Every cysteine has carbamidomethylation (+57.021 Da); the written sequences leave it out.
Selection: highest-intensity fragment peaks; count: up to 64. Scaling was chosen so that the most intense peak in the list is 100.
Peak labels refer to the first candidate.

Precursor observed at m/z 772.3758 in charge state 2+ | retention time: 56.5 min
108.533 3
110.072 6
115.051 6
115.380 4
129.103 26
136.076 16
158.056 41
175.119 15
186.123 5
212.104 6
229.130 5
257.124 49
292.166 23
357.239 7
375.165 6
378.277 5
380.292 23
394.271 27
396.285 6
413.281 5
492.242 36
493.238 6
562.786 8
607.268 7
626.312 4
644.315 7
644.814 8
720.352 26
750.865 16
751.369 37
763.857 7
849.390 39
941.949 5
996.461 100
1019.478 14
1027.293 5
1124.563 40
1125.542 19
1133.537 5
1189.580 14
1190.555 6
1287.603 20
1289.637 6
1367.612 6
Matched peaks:
175.119: y1
492.242: y4
607.268: y5
720.352: y6
849.390: y7
996.461: y8
1124.563: y9
562.786: y9^2+
644.315: y10^2+
158.056: b1
257.124: b2
229.130: a2
763.857: p-NH3^2+
292.166: int YK
136.076: imm(Y)
644.814: y10^2+ isotope
Call: [Carbamyl]-NVYKFELDTSER
Chance of being right: 0.99
Elemental formula: C67H102N18O24; Share of listed intensity explained: 59%; Backbone bonds with an ion: 9 of 11; From protein: Dolichyl-diphosphooligosaccharide--protein glycosyltransferase subunit 2 (RPN2, P04844); Residues: 457-468; Species: Homo sapiens

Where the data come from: Taxon: Homo sapiens. Sample details: strain: U2OS; extract: His10-SUMO-2 conjugate purification (denaturing). The digest was prepared with trypsin. Fragmentation technique: HCD.